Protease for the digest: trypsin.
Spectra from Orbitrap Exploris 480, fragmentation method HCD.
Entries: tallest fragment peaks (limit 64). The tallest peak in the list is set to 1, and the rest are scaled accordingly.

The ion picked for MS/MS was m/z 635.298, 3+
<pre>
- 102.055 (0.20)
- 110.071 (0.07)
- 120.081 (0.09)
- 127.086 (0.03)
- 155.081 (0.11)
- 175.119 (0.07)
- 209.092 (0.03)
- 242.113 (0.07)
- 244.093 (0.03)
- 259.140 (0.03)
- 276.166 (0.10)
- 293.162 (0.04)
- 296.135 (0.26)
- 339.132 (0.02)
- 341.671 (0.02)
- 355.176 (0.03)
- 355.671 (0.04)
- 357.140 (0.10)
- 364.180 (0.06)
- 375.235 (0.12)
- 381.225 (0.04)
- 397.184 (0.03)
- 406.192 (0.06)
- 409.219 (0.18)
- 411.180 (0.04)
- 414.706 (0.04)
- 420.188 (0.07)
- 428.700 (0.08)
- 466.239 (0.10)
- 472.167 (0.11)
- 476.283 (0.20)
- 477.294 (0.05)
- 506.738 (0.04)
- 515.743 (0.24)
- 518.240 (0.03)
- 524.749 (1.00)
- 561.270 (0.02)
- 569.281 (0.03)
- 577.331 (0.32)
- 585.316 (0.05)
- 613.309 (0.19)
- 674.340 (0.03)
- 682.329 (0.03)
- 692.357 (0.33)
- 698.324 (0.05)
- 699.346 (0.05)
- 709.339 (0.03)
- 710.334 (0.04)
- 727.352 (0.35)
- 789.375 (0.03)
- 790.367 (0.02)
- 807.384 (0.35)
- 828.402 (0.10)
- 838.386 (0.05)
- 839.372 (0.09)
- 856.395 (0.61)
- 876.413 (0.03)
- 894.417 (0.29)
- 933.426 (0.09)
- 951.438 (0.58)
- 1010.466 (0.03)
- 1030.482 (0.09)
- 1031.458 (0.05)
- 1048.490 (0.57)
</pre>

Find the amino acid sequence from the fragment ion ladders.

The precursor at m/z 635.298 with charge 3+ has a neutral mass of 1902.872 Da.

Series: y; read from: C-terminus; start: water plus a proton (19.018):
y1 175.119: +156.101 = R
y2 276.166: +101.047 = T
y3 375.235: +99.069 = V
y4 476.283: +101.048 = T
y5 577.331: +101.048 = T
y6 692.357: +115.026 = D
y7 807.384: +115.027 = D
y8 894.417: +87.033 = S
y9 951.438: +57.021 = G
y10 1048.490: +97.052 = P
Difference between MH+ and the last y ion: 855.39 = a stretch of undetermined residues

Stepping through the b ions from the N-terminus, beginning from a proton (1.007):
b 296.135: +295.128 = a stretch of undetermined residues
b 409.219: +113.084 = L/I
b 466.239: +57.020 = G
b 613.309: +147.070 = F
b 727.352: +114.043 = N
b 856.395: +129.043 = E
b 1010.466: +154.071 = a gap (could be G + P, in either order)

These steps get as far as {295.128}LGFNEPGSDDTTVTR, leaving the gaps open. Any L could be I.

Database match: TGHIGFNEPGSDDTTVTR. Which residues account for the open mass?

- TGH: calculated 295.128, observed 295.128
Total: 1902.871 Da calculated, 1902.872 Da from the precursor.

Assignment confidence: very strong, 99%
Annotated peaks:
imm E: 102.055
imm H: 110.071
imm F: 120.081
internal-PG-28: 127.086
internal-PG: 155.081
y1: 175.119
internal-PGS: 242.113
internal-NE: 244.093
y2-17: 259.140
y2: 276.166
b3: 296.135
b7-18^2: 355.176
b7-17^2: 355.671
internal-PGSD: 357.140
b7^2: 364.180
y3: 375.235
a4: 381.225
b4: 409.219
b8-17^2: 420.188
b8^2: 428.700
b5: 466.239
internal-PGSDD: 472.167
y4: 476.283
y10-18^2: 515.743
y10^2: 524.749
y5: 577.331
a6: 585.316
b6: 613.309
y6-18: 674.340
y6: 692.357
b7-18: 709.339
b7: 727.352
y7-18: 789.375
y7: 807.384
a8: 828.402
b8-18: 838.386
b8-17: 839.372
b8: 856.395
y8-18: 876.413
y8: 894.417
y9-18: 933.426
y9: 951.438
b10: 1010.466
y10-18: 1030.482
y10-17: 1031.458
y10: 1048.490